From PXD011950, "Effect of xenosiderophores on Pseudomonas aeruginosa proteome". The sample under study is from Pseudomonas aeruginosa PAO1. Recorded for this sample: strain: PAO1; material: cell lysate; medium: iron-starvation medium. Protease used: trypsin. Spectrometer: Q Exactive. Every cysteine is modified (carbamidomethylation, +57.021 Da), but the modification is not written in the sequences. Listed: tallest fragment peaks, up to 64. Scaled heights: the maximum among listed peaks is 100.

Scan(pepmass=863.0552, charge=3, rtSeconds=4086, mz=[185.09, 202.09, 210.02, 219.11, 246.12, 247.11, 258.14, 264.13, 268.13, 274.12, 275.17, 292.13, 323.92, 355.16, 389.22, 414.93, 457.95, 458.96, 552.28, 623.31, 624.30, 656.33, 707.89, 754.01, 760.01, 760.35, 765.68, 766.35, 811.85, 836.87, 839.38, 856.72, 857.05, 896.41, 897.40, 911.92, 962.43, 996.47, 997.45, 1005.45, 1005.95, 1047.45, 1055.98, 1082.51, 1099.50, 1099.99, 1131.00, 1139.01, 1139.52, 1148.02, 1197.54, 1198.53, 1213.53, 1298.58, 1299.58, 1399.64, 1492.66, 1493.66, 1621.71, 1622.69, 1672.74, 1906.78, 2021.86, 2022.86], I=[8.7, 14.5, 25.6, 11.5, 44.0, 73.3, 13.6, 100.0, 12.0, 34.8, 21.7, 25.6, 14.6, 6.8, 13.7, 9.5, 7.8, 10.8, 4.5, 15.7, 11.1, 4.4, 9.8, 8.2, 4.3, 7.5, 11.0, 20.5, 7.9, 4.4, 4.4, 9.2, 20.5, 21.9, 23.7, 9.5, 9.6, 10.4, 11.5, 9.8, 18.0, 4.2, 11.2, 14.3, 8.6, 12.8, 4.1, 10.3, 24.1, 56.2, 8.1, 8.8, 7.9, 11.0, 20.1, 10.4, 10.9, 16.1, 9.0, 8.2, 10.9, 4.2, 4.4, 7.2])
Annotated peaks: -
Putative IDs: not identified
Observed mass: 2586.144 Da